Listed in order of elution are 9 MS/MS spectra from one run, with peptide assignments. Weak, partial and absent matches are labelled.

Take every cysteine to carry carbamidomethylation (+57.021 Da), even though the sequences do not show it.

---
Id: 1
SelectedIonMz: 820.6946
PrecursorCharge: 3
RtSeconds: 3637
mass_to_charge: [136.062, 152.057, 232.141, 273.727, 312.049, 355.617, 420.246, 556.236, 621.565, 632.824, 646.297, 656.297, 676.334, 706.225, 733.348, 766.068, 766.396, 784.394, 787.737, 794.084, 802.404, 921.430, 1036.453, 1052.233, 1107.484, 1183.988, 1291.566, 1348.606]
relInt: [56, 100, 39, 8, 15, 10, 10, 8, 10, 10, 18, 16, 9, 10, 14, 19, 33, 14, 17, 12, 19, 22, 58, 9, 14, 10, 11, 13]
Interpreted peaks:
232.141: y2 +GR
676.334: y6
733.348: y7 +G
921.430: y9 +TS
1036.453: y10 +D
1107.484: y11 +A
1291.566: y13 +PS
646.297: y13^2+
1348.606: y14 +G
802.404: b8
556.236: b11^2+ +GAT[+79.9663]
784.394: b8-18
First choice: RASGLSTEGAT[+79.9663]GPSADTSGSELDGR selected as M+1 [0.30] / RASGLS[+79.9663]TEGATGPSADTSGSELDGR selected as M+1 [0.25] / RAS[+79.9663]GLSTEGATGPSADTSGSELDGR selected as M+1 [0.20] / RASGLST[+79.9663]EGATGPSADTSGSELDGR selected as M+1 [0.10]
Localization is not certain.

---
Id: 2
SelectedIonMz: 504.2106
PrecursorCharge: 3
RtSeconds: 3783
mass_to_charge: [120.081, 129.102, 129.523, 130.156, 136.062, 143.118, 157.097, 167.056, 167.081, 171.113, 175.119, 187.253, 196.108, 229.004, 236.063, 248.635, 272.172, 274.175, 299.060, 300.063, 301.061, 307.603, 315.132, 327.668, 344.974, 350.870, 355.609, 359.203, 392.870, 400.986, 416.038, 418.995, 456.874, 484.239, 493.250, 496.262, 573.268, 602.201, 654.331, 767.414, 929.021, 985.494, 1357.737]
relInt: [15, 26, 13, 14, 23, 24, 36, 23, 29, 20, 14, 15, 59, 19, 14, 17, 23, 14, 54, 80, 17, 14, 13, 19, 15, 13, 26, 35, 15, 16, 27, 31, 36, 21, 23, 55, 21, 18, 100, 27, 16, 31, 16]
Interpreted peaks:
175.119: y1 +R
272.172: y2 +P
359.203: y3 +S
496.262: y4 +H
248.635: y4^2+
654.331: y6 +SA
327.668: y6^2+
767.414: y7 +I
985.494: y9 +SM
493.250: y9^2+
573.268: y10^2+ +C
484.239: y9-18^2+
First choice: TS[+79.9663]PCSMISAHSPR [0.80] / T[+79.9663]SPCSMISAHSPR [0.15]
Localization is not certain.

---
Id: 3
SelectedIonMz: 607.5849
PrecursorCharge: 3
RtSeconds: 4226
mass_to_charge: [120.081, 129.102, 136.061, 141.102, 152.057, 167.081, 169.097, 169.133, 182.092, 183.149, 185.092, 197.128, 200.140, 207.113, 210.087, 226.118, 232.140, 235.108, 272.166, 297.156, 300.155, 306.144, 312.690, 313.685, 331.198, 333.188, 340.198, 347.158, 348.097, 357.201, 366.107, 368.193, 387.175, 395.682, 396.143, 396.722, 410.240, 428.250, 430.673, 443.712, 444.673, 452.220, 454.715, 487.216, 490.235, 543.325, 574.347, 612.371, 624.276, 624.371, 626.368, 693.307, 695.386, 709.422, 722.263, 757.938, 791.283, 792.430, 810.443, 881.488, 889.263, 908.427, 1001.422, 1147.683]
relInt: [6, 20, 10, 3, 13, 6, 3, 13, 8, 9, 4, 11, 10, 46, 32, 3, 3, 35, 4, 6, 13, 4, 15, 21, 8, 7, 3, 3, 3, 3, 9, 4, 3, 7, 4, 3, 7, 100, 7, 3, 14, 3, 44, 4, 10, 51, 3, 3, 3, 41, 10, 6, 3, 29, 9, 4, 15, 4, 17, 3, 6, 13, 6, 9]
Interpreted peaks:
331.198: y3 +PSK
428.250: y4 +P
624.371: y6 +PV
312.690: y6^2+
129.102: y1-18
410.240: y4-18
722.263: b6-98
889.263: b7-98
First choice: S[+79.9663]QSRS[+79.9663]NS[+79.9663]PLPVPPSK [0.40] / S[+79.9663]QS[+79.9663]RSNS[+79.9663]PLPVPPSK [0.35] / SQS[+79.9663]RS[+79.9663]NS[+79.9663]PLPVPPSK [0.10]
Localization is not certain.

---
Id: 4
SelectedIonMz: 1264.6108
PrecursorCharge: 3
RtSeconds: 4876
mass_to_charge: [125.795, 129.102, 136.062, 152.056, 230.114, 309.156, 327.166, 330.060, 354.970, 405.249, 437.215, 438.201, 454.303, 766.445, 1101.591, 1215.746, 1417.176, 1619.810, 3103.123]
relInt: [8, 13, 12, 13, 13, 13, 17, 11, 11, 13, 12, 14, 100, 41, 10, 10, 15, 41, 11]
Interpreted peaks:
454.303: y4
766.445: y7 +PSQ
1619.810: y32^2+
327.166: b3 +QPT
129.102: y1-18
1417.176: y29-98^2+
309.156: b3-18
437.215: b4-18
438.201: b4-17
230.114: int(TQ)
405.249: int(PPPL)
First choice: QPTQPPPLPAAEAEKPESSVSSATGDGNLS[+79.9663]PSQPPLK selected as M+2 [0.35] / QPTQPPPLPAAEAEKPES[+79.9663]SVSSATGDGN[+0.9840]LSPSQPPLK selected as M+1 [0.10]

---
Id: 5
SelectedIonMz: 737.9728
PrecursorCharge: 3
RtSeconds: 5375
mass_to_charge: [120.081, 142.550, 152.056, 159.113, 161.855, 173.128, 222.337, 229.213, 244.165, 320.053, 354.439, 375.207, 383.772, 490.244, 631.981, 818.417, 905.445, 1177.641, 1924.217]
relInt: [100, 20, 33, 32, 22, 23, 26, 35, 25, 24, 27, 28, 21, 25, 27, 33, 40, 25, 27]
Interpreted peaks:
244.165: y2 +PK
375.207: y3 +M
818.417: y7
905.445: y8 +S
120.081: imm(F)
First choice: S[+79.9663]VASNQSEM[+15.9949]EFSSLQDMPK selected as M+1 [0.25] / SVAS[+79.9663]NQSEM[+15.9949]EFSSLQDMPK selected as M+1 [0.15] / SVASNQS[+79.9663]EM[+15.9949]EFSSLQDMPK selected as M+1 [0.15]
Localization is not certain.

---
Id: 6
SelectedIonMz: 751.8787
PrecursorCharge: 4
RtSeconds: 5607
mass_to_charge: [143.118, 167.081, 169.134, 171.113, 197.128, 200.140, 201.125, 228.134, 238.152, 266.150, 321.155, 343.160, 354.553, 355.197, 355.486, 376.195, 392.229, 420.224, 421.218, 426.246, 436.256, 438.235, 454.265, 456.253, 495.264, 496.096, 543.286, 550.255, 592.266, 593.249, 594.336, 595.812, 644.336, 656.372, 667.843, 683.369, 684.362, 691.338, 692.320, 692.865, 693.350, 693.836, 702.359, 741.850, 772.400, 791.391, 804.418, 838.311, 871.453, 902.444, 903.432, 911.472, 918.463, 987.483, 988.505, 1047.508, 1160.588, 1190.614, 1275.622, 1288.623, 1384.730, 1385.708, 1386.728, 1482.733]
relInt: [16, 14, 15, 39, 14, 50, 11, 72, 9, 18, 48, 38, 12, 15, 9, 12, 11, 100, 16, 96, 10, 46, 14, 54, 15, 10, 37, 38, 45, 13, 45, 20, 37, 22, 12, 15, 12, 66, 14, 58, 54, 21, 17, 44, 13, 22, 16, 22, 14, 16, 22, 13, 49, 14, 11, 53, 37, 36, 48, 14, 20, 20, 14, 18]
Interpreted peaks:
426.246: y4
593.249: y5 +S[+79.9663]
692.320: y6 +V
741.850: y13^2+
791.391: y14^2+ +V
171.113: b2 +AV
495.264: y5-98
594.336: y6-98
1190.614: y11-98
595.812: y11-98^2+
644.336: y12-98^2+
1384.730: y13-98
692.865: y13-98^2+
903.432: y17-17^2+
911.472: y18-98^2+
355.197: b4-18
454.265: b5-18
683.369: b7-18
684.362: b7-17
871.453: b9-18
143.118: a2
438.235: int(PGPSV)
550.255: int(PPPEE)
First choice: AVTTVTQSTPVPGPSVPPPEELQVS[+79.9663]PGPR [0.90]

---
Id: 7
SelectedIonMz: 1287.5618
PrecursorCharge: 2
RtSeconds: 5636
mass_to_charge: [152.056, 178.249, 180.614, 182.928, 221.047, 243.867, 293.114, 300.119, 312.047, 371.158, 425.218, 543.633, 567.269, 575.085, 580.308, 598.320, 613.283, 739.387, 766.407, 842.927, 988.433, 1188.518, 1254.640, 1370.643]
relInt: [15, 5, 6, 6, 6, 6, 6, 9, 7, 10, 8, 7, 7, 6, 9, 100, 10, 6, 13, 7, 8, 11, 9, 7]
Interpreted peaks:
598.320: y5
766.407: y7 +PA
1188.518: y11
293.114: b2 +YE
580.308: y5-18
1370.643: y13-98
988.433: b9-18
300.119: int(PSD)
371.158: int(PSDA)
613.283: int(PSDAIE)
First choice: YETPSDAIEVIS[+79.9663]PASS[+79.9663]PAPPQEK selected as M+1 [0.35] / YET[+79.9663]PSDAIEVISPASS[+79.9663]PAPPQEK selected as M+1 [0.10] / YETPSDAIEVIS[+79.9663]PAS[+79.9663]SPAPPQEK selected as M+1 [0.05]
Localization is not certain.

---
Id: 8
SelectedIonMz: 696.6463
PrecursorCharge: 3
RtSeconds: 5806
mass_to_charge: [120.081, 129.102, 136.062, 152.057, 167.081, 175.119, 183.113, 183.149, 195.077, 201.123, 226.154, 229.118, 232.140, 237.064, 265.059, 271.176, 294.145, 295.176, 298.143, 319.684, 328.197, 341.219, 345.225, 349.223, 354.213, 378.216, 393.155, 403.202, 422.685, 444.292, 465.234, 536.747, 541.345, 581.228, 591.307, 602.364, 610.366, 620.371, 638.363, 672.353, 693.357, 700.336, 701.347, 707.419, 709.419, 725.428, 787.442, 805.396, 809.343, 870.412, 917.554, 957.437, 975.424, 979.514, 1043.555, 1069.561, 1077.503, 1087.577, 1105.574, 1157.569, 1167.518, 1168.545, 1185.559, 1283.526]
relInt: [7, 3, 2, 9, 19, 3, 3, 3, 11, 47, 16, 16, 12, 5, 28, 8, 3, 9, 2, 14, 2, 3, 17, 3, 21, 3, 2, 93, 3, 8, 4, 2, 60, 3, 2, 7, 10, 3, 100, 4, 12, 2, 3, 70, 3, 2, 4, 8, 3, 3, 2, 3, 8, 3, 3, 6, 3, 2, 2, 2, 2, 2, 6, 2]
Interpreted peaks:
175.119: y1 +R
232.140: y2 +G
345.225: y3 +L
444.292: y4 +V
541.345: y5 +P
271.176: y5^2+
805.396: y7 +PS[+79.9663]
403.202: y7^2+
229.118: b2 +DL
809.343: b7
1283.526: b11
328.197: y3-17
610.366: y6-98
707.419: y7-98
354.213: y7-98^2+
917.554: y9-98
591.307: y11-98^2+
298.143: b3-18
975.424: b9-98
1185.559: b11-98
201.123: a2
226.154: int(PK)
237.064: int(S[+79.9663]P-28)
265.059: int(S[+79.9663]P)
393.155: int(S[+79.9663]PK)
First choice: DLSTS[+79.9663]PKPS[+79.9663]PIPS[+79.9663]PVLGR [0.45] / DLS[+79.9663]TSPKPS[+79.9663]PIPS[+79.9663]PVLGR [0.35] / DLST[+79.9663]SPKPS[+79.9663]PIPS[+79.9663]PVLGR [0.15]
Localization is not certain.

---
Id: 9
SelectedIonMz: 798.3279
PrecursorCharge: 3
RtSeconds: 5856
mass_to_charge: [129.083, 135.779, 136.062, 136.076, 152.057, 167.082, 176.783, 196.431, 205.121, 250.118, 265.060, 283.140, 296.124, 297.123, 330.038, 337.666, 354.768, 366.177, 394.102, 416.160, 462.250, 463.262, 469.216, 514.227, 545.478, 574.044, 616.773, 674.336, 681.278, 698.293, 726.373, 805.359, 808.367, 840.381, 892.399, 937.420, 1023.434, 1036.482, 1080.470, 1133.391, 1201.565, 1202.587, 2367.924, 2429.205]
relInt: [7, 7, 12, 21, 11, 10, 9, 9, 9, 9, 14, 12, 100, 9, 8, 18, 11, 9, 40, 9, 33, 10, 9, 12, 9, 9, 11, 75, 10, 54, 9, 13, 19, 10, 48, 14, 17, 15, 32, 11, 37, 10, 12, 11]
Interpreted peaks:
462.250: y4
674.336: y6 +PD
337.666: y6^2+
805.359: y7 +M
892.399: y8 +S
1023.434: y9 +M
1080.470: y10 +G
416.160: b4-98
698.293: b7-98
283.140: int(PNA)
136.076: imm(Y)
First choice: NSMT[+79.9663]PNAPYQQGMSMPDVMGR selected as M+1 [0.65] / NS[+79.9663]MTPNAPYQQGMSMPDVMGR selected as M+1 [0.25]
Localization is not certain.

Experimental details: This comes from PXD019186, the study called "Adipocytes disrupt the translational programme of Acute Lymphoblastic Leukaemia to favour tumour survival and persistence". Sample: Homo sapiens. The study asks how bone marrow adipocytes change the signalling of acute lymphoblastic leukaemia cells. Nalm-6 cells were co-cultured with 3T3-L1 adipocytes or pre-adipocytes for 24 or 72 h, then profiled by label-free phosphoproteomics. There were two biological replicates per condition, each injected twice. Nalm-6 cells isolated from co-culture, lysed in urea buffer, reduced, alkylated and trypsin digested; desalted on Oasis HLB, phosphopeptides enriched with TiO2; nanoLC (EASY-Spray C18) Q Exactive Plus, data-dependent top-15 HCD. Experimental condition: strain: Nalm-6; material: leukaemia cells isolated from co-culture; health: acute lymphoblastic leukaemia; medium: RPMI 1640 with 10% FBS; extract: phosphopeptides (TiO2 enrichment). The proteins had been digested by trypsin. The spectra were recorded with HCD fragmentation.